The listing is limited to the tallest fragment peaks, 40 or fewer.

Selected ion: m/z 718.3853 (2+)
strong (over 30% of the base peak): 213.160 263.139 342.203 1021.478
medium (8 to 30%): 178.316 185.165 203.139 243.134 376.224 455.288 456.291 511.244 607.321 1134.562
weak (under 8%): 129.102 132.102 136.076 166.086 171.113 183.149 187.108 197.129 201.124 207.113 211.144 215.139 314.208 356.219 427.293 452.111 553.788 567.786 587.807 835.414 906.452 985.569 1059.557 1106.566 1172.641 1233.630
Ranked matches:
* GGILHEPMADLVAL, secure, 99%
PTMs: none
Calculated mass: 1434.7541 Da
Error: +1.4 ppm
Protein match: Beta-Ala-His dipeptidase (CNDP1, Q96KN2)
Residues: 266-279
Protein's organism: Homo sapiens
Neutral mass: 1434.756 Da
Stretches of unproven order: G1-E6, P7-M8
Peak labels:
| m/z | ion |
|---|---|
| 132.102 | y_1 |
| 203.139 | y_2 |
| 511.244 | b_10++ |
| 567.786 | b_11++ |
| 607.321 | b_6 |
| 835.414 | b_8 |
| 906.452 | b_9 |
| 1021.478 | b_10 |
| 1106.566 | a_11 |
| 1134.562 | b_11 |
| 1233.630 | b_12 |

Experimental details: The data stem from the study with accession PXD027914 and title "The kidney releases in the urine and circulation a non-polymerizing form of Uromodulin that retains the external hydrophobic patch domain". The sample originates from Homo sapiens. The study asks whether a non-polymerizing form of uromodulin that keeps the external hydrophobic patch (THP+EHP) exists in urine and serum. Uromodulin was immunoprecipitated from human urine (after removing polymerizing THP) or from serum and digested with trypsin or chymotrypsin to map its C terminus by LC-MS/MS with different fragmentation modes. The proteins had been digested by chymotrypsin. Fragmentation was carried out by HCD.